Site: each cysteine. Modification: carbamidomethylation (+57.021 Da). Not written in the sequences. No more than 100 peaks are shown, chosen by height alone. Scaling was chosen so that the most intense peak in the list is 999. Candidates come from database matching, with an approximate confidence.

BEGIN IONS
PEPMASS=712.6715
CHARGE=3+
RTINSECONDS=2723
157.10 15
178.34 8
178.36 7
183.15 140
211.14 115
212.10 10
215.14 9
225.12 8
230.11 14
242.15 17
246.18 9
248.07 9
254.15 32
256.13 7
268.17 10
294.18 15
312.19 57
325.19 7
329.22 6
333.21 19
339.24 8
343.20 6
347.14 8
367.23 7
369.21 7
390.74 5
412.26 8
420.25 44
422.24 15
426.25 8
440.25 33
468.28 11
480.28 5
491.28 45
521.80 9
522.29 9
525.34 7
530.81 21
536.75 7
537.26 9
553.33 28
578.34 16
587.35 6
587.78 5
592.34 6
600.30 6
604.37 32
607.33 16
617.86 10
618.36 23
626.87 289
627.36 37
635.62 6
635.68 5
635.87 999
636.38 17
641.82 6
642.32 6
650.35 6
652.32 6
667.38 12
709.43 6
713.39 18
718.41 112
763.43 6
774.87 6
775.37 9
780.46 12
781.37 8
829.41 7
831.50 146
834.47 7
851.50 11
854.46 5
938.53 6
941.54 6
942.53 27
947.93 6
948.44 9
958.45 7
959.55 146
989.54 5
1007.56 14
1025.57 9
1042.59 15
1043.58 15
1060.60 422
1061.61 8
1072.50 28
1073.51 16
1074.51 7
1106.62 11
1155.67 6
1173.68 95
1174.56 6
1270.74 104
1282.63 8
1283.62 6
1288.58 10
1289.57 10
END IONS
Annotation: 225.12 b2-NH3 | 242.15 b2 | 536.75 y10++ | 537.26 y10++ iso1 | 652.32 y6 | 774.87 y14++ | 775.37 y14++ iso1 | 781.37 y7 | 947.93 y17++ | 948.44 y17++ iso1 | 1072.50 y10 | 1073.51 y10 iso1 | 1074.51 y10 iso2 | 1288.58 y12 | 1289.57 y12 iso1
Proposed sequence: LQSCVFLDTPGHEAFGAMR - 0.60; else something else - 0.40

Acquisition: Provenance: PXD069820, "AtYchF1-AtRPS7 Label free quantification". The analysed material came from Arabidopsis thaliana. Protease for the digest: trypsin. Instrument used: Orbitrap Fusion Lumos. Fragmentation used: HCD.